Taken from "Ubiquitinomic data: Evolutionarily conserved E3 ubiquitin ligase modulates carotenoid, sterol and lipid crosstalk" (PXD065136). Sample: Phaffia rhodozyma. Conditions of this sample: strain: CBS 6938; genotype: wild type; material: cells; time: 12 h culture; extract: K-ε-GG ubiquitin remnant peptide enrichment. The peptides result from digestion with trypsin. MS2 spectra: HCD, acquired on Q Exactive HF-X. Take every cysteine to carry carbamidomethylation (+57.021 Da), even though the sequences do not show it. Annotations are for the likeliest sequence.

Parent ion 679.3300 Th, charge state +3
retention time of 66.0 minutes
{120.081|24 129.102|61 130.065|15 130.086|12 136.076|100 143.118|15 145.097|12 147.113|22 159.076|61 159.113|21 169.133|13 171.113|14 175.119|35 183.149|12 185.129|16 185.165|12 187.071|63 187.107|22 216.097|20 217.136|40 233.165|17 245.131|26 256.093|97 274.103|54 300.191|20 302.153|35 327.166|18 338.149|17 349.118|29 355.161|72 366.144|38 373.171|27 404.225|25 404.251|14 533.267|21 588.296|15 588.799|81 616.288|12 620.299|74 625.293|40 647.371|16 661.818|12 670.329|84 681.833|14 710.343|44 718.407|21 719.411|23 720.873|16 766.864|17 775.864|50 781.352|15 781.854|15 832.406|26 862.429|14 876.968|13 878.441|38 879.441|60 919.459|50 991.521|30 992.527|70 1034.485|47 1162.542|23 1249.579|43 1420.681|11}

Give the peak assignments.
  143.118 int(GL-CO)
  159.076 a2
  159.113 int(SV-CO)
  171.113 int(GL)
  175.119 y1
  187.071 b2
  187.107 int(SV)
  216.097 int(SQ)
  217.136 int(LM-CO)
  245.131 int(LM)
  256.093 b3-H2O
  274.103 b3
  300.191 int(SVL)
  302.153 int(LMG)
  355.161 b4-H2O
  373.171 b4
  404.225 y3
  533.267 y4
  588.296 y15+++
  616.288 y10-H2O++
  620.299 y5
  625.293 y10++
  681.833 y11++
  710.343 y12++
  766.864 y13-H2O++
  775.864 y13++
  832.406 y14++
  862.429 y6
  919.459 y7
  1034.485 y8
  1162.542 y9
  1249.579 y10

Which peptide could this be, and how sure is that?
DASVLMGLSQDGK[GG]SETQR
Posterior probability: 99%